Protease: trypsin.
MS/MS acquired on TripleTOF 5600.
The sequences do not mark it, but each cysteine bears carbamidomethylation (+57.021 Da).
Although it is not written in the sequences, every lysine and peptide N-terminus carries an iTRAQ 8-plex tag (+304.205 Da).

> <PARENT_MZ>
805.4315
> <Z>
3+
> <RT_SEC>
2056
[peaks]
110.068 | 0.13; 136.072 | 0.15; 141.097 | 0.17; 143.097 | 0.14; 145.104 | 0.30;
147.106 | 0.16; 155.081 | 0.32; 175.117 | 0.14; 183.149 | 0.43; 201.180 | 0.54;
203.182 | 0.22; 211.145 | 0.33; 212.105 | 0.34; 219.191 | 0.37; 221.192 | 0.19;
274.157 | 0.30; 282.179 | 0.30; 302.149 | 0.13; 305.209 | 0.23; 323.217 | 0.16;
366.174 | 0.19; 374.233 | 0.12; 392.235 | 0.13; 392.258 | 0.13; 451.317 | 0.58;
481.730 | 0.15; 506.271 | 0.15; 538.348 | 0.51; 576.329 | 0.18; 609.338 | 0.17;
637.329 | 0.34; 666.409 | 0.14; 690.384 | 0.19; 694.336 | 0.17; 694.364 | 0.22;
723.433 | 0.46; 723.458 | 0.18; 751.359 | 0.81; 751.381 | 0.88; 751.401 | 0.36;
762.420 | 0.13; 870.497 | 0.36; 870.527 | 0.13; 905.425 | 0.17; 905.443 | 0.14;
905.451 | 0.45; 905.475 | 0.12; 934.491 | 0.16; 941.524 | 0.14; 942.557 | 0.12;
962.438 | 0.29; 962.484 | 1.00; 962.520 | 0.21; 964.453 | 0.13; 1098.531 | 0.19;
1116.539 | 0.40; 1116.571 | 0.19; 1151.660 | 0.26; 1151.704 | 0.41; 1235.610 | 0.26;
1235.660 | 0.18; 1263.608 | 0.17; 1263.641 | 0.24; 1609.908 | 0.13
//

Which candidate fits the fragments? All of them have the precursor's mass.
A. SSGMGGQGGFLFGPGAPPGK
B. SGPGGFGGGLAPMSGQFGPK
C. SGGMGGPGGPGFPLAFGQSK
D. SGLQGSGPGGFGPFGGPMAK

The answer is C. The number of matched b and y ions is 1 for A, 1 for B, 15 for C and 1 for D.

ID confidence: 99%
Labelled peaks: b9 = 962.484, b6 = 751.381, y1 = 451.317, y2 = 538.348, y4 = 723.433, b11 = 1116.539, y5 = 870.497, b4 = 637.329, internal PLA = 282.179, a12 = 1235.610, y8 = 1151.660, intact tag = 305.209, internal PGGPG = 366.174, b11-H2O = 1098.531, y8++ = 576.329, b12 = 1263.608, b5 = 694.336, b8 = 905.443, y3 = 666.409, y6 = 941.524, internal PGF = 302.149